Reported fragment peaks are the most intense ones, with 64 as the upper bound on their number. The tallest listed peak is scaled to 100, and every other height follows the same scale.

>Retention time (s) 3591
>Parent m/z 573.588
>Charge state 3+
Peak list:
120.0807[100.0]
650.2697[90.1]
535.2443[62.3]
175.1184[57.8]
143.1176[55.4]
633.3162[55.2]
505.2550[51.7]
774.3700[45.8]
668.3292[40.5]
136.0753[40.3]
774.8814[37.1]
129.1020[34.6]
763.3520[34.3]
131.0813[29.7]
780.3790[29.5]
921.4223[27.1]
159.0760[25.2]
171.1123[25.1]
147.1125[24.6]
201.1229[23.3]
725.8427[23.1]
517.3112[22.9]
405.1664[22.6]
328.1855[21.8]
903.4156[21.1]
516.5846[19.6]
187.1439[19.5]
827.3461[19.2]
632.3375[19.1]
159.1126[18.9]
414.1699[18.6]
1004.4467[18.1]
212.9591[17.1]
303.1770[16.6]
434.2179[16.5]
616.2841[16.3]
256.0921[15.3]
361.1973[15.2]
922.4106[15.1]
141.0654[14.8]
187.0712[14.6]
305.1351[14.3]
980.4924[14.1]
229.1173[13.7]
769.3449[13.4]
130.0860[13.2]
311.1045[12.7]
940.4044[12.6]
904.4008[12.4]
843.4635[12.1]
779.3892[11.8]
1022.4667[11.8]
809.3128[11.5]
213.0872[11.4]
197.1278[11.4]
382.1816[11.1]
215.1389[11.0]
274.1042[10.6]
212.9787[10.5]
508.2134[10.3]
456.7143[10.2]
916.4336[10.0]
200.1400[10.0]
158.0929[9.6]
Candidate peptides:
#1 GTDIM[Oxidation]YTGTLDC[Propionamide]WR: 0.99
Modifications: oxidation on M5 and propionamide on C12
Formula: C73H111N19O25S2
Monoisotopic mass: 1717.7440 Da
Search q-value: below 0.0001
Source protein: ADP/ATP translocase 2 (SLC25A5, Q8SQH5)
Protein's organism: Bos taurus
Neutral mass: 1717.742 Da
Labelled peaks:
175.1184: y1
361.1973: y2
535.2443: y3
650.2697: y4
763.3520: y5
382.1816: y5++
921.4223: y7
1022.4667: y8
159.0760: b2
274.1042: b3
158.0929: y1-NH3
903.4156: y7-H2O
904.4008: y7-NH3
141.0654: b2-H2O
256.0921: b3-H2O
131.0813: a2
136.0753: Imm-Y

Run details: The sample under study is from Bos taurus. Sample details: strain: German Holstein; material: kidney cortex and medulla; medium: total mixed ration, 15% crude protein. Proteolysis was carried out with trypsin. The experiment used Q Exactive HF as its mass spectrometer.